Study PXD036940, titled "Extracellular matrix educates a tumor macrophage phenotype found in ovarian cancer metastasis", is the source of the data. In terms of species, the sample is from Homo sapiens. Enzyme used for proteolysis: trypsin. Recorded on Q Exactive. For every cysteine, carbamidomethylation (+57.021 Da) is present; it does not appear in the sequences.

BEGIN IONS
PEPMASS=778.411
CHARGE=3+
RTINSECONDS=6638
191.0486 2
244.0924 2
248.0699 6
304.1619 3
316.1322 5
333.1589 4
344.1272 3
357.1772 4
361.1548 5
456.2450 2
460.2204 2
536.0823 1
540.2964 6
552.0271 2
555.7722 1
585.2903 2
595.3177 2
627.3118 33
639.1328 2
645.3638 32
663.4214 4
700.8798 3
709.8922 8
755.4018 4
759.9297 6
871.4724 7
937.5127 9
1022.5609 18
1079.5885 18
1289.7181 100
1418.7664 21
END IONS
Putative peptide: (carb)-M(ox)GLVDQLVEPLGPGLKPPEER
Match probability: 0.90
Lower-ranked matches: none
Molecular formula: C102H169N27O33S
Calculated monoisotopic mass: 2332.2097 Da
Matched intensity: 91%
Cleavages seen: 11 of 20
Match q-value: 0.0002
Neutral mass: 2332.211 Da
Stretches of unproven order: D5-V8, P10-L11, P13-L15, P17-E19, E20-R21
Fragment ions: b1 191.0486, int DQ 244.0924, b2 248.0699, y2 304.1619, a3 333.1589, int DQL 357.1772, b3 361.1548, int LVDQ 456.2450, b4 460.2204, y10^2 540.2964, y5 627.3118, y12^2 645.3638, y13-H2O^2 700.8798, y13^2 709.8922, y6 755.4018, y16-NH3^2 871.4724, y17^2 937.5127, y9 1022.5609, y10 1079.5885, y12 1289.7181, y13 1418.7664